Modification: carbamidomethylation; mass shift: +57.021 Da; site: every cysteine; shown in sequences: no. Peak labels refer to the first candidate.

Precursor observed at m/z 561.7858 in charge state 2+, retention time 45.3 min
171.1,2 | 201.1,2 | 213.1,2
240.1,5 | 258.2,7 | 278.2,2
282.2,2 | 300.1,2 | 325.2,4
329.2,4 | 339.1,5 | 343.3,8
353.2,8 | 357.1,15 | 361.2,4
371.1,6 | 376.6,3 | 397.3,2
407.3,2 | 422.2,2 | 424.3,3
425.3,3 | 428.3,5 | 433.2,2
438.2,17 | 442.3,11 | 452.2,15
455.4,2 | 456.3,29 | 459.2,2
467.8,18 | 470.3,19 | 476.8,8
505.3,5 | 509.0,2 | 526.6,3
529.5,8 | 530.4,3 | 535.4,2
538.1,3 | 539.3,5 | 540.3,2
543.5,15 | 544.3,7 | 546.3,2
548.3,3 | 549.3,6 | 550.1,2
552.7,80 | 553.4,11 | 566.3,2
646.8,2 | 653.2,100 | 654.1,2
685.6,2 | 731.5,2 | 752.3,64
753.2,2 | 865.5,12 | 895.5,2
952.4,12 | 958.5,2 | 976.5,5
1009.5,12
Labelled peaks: 278.2 y2; 438.2 y3; 653.2 y5; 752.3 y6; 865.5 y7; 433.2 y7++; 952.4 y8; 476.8 y8++; 1009.5 y9; 505.3 y9++; 171.1 b2; 258.2 b3; 371.1 b4; 470.3 b5; 976.5 b9; 548.3 y4-H2O; 549.3 y4-NH3; 467.8 y8-H2O++; 240.1 b3-H2O; 353.2 b4-H2O; 452.2 b5-H2O; 539.3 b6-H2O; 958.5 b9-H2O; 343.3 a4; 442.3 a5; 552.7 parent-H2O++; 540.3 b6-H2O 13C; 550.1 y4-NH3 13C; 654.1 y5 13C; 753.2 y6 13C
Match: IGSLVSQCMK
Match probability: 99%
Other candidates: none found
PTMs: only the fixed ones
Formula: C46H83N13O15S2
Precursor error: -0.2 ppm
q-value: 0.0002
Species: Bacillus subtilis
Measured neutral mass: 1121.557 Da
Residues the ladder does not order: S6-Q7

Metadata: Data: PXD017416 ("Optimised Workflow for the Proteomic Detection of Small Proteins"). The sample analysed here came from Bacillus subtilis subsp. subtilis str. 168. The sample: strain: 168 trp+; material: cells; extract: trypsin digest; method: LTQ Orbitrap Elite, CID. Proteins were cut into peptides with trypsin. Precursor fragmentation: CID. Fragment m/z values are accurate only to about 0.5.